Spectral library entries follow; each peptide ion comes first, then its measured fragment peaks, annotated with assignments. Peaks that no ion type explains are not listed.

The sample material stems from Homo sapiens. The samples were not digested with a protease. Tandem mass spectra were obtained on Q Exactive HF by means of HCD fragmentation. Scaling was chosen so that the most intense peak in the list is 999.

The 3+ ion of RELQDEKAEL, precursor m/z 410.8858
86.098 : 999 (Imm-L/I)
101.072 : 160 (Imm-Q)
102.056 : 150 (Imm-E)
132.103 : 421 (y1)
243.136 : 60 (y2-H2O)
286.154 : 353 (b2)
371.243 : 132 (a3)
399.239 : 273 (b3)
460.279 : 64 (y4)
476.750 : 61 (b8-H2O++)
527.298 : 81 (b4)
550.278 : 56 (b9++)
642.323 : 67 (b5)
771.370 : 59 (b6)
Confidence: very high

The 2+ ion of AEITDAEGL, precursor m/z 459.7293
74.061 : 80 (Imm-T)
84.046 : 76 (Imm-E-H2O)
86.098 : 999 (Imm-L/I)
102.056 : 222 (Imm-E)
132.103 : 555 (y1)
171.114 : 63 (y2-H2O)
173.094 : 258 (a2)
187.073 : 83 (DA internal)
189.125 : 578 (y2)
197.130 : 42 (IT-H2O internal)
201.089 : 373 (b2)
215.141 : 72 (IT internal)
217.084 : 64 (TD internal)
258.111 : 40 (AEG internal)
288.122 : 74 (TDA internal)
314.174 : 56 (b3)
330.170 : 38 (ITD internal)
417.165 : 44 (TDAE internal)
Confidence: high

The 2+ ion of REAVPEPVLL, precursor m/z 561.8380
86.098 : 999 (Imm-L/I)
102.056 : 40 (Imm-E)
132.103 : 115 (y1)
169.135 : 174 (VP-CO internal)
197.130 : 137 (VP internal)
201.089 : 59 (EA internal)
227.105 : 45 (PE internal)
245.188 : 329 (y2)
277.161 : 62 (b5++)
310.215 : 38 (PVL internal)
341.682 : 67 (b6++)
390.209 : 99 (b7++)
428.265 : 45 (a4)
441.311 : 49 (y4)
456.260 : 182 (b4)
654.362 : 43 (a6)
682.357 : 788 (b6)
850.485 : 318 (a8)
878.480 : 473 (b8)
963.572 : 44 (a9)
991.565 : 36 (b9)
Confidence: very high